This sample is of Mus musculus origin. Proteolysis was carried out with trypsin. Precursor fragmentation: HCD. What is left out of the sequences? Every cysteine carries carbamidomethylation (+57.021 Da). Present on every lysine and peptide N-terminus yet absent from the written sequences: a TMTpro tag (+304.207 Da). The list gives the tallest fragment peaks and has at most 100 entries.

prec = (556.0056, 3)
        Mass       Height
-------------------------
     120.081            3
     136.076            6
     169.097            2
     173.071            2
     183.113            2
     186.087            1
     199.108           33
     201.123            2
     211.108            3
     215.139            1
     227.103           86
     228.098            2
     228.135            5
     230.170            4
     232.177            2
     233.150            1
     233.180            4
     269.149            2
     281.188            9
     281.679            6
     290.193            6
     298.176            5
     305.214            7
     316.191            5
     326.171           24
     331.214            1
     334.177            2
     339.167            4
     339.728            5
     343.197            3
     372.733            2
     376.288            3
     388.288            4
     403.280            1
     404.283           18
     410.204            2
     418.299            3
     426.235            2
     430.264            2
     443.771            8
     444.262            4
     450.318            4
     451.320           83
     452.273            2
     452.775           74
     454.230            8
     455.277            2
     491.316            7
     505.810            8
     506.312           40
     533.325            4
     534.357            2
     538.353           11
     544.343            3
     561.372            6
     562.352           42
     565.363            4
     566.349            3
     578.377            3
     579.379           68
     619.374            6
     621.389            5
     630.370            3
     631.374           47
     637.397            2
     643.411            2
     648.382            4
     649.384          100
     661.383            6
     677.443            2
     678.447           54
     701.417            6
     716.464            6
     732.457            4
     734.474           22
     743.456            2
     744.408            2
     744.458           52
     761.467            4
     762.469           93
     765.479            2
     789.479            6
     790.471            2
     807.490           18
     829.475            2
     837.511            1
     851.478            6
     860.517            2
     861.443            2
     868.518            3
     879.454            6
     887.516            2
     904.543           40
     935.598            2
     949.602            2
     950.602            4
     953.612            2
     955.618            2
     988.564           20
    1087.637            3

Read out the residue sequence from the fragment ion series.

The precursor m/z of 556.0056 at charge 3+ translates to a neutral mass of 1664.995 Da.

Start at 19.018 (water plus a proton) and follow the y series from the C-terminus:
y1 451.320: +432.302 = K(+304.21)
y2 579.379: +128.059 = Q
y3 678.447: +99.068 = V
y4 807.490: +129.043 = E
y5 904.543: +97.053 = P
Remaining mass between the last y ion and MH+: 761.46 = an unresolved gap

The b series is read from the N-terminus and starts from a proton (1.007):
b1 404.283: +403.276 = V with the terminal +304.21
b2 491.316: +87.033 = S
b3 562.352: +71.036 = A
b4 649.384: +87.032 = S
b5 762.469: +113.085 = L/I
b7 988.564: +226.095 = a gap that could be E + P
b8 1087.637: +99.073 = V
Gap between the last b ion and the whole peptide (MH+, less water): 560.35 = a gap that could be K(+304.21) + Q

We match the spectrum to VSASIPEVQK, calculated mass 1664.996 Da. The masses do not tell L from I, so that choice is not read from the ladders.

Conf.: near certain, 99%
Annotation: SI-H2O internal 183.113, PE-CO internal 199.108, SI internal 201.123, PE internal 227.103, VQ internal 228.135, y2-NH3++ 281.679, y2++ 290.193, SIP internal 298.176, whole tag 305.214, PEV internal 326.171, y3-NH3++ 331.214, y3++ 339.728, a1+ 376.288, b1+ 404.283, y5-H2O++ 443.771, y5-NH3++ 444.262, y1+ 451.320, y5++ 452.775, PEVQ internal 454.230, b2+ 491.316, a3+ 534.357, b3-H2O+ 544.343, y2-H2O+ 561.372, b3+ 562.352, y2+ 579.379, a4+ 621.389, b4-H2O+ 631.374, b4+ 649.384, y3+ 678.447, a5+ 734.474, b5-H2O+ 744.458, b5+ 762.469, y4-H2O+ 789.479, y4-NH3+ 790.471, y4+ 807.490, y5-NH3+ 887.516, y5+ 904.543, b7+ 988.564, b8+ 1087.637